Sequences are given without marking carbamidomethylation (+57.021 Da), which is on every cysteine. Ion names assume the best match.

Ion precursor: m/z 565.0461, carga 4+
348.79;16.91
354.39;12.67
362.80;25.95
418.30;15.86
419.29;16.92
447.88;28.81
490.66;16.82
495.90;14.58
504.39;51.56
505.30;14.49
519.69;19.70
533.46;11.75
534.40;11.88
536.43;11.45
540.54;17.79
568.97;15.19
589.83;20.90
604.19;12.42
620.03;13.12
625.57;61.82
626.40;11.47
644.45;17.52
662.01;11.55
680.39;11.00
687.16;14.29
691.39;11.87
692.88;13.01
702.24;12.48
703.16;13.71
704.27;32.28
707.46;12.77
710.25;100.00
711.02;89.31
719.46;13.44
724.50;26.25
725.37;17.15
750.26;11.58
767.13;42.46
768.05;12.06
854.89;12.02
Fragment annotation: 418.30 y(4) | 604.19 y(6) +AD | 540.54 y(10)^2 | 568.97 y(11)^2 +G | 625.57 y(12)^2 +L | 767.13 y(15)^2 +LGI | 362.80 b(6)^2 | 419.29 b(7)^2 +L | 447.88 b(8)^2 +G | 504.39 b(9)^2 +I | 704.27 b(20)^3 | 710.25 y(14)^2 or y(20)^3
Candidates, best first:
1. KAEEEHLGILGPQLHADVGDK picked at isotope +1 (0.85)
Molecular formula: C98H158N28O33; Intensity explained: 47%; Backbone bonds with an ion: 9 of 20; Source protein: Ceruloplasmin (CP, P00450); Protein positions: 799-819; Protein's organism: Homo sapiens; Residues the ladder does not order: K1-H6, P12-H15, A16-D17, V18-D20

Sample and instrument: Species: Homo sapiens. The sample: material: blood plasma, immunodepleted of 14 abundant proteins. Proteolytic enzyme: trypsin. Mass spectrometer: LTQ Orbitrap Elite. Fragmentation method: CID. Fragment tolerance: 0.5 m/z.